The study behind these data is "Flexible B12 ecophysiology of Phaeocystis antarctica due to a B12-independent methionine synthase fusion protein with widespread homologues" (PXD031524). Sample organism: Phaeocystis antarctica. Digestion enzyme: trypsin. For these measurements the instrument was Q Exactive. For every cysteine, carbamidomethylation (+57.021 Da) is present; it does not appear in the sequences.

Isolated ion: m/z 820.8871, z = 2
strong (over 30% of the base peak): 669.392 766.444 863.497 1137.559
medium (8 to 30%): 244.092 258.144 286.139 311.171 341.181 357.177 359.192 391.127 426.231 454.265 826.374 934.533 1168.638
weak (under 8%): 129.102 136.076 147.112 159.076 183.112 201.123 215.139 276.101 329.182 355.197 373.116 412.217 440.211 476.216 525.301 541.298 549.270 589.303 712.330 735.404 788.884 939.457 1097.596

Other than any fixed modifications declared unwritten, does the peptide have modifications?
Yes, namely oxidation on M5.

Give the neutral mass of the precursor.
By the relation M = (m/z − 1.00728) × 2, M is 1639.760 Da.

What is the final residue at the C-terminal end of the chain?
K, that is, lysine.

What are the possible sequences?
- IDGAM(ox)PTINYCLEK (0.99)

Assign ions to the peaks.
129.10 -> y1-H2O, 136.08 -> immonium Y, 147.11 -> y1, 201.12 -> a2, 244.09 -> DGA internal, 258.14 -> a3, 276.10 -> GAM(ox) internal, 286.14 -> b3, 329.18 -> a4, 357.18 -> b4, 391.13 -> DGAM(ox) internal, 426.23 -> PTIN internal, 440.21 -> b5-CH4SO, 549.27 -> y4, 712.33 -> y5, 788.88 -> prec-CH4SO^2, 826.37 -> y6, 939.46 -> y7, 1137.56 -> y9
Another precursor seems to contribute: SAVTIAYAPPPPTVQK/2 at m/z 820.46, with 159.08 -> b2, 359.19 -> b4, 669.39 -> y6, 766.44 -> y7, 863.50 -> y8, 934.53 -> y9, 1097.60 -> y10, 1168.64 -> y11